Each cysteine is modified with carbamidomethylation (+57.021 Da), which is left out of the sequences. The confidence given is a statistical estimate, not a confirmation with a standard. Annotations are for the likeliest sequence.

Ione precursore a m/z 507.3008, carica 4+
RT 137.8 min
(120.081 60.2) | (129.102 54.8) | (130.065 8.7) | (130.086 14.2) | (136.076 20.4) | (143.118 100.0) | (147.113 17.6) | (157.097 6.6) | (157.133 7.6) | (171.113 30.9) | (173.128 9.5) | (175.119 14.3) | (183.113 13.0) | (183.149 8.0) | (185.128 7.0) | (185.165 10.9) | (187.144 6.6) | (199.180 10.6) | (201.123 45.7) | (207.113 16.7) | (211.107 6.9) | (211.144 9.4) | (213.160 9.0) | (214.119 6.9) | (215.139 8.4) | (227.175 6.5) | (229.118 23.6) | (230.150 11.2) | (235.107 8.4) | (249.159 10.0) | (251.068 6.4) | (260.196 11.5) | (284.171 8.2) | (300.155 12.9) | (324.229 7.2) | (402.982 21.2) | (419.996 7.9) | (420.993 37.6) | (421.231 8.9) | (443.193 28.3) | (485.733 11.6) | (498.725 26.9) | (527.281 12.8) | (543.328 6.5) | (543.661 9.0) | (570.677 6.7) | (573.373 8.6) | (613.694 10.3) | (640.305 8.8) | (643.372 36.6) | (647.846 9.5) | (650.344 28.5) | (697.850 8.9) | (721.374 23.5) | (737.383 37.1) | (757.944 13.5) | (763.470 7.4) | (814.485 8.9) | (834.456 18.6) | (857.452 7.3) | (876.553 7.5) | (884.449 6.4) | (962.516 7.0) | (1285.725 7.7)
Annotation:
147.113	y1
284.171	y2
421.231	y3
721.374	y6
834.456	y7
962.516	y8
643.372	y11 2+
757.944	y13 2+
814.485	y14 2+
543.328	y14 3+
171.113	b2
300.155	b3
129.102	y1-H2O
130.086	y1-NH3
143.118	a2
324.229	int. PLL
543.661	y14 3+ isotope
Suggested sequence: GLEVLTKPLLQLATQHHK [99%]
Molecular formula: C92H156N26O25; Theoretical neutral mass: 2025.1735 Da; Precursor mass error: +0.3 ppm; Cleavages seen: 11 of 17

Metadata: Sample details: organism: human gut microbiota; material: fecal microbes (stool). Peptides were produced with trypsin as the protease. Fragmentation: HCD; instrument: Orbitrap Fusion.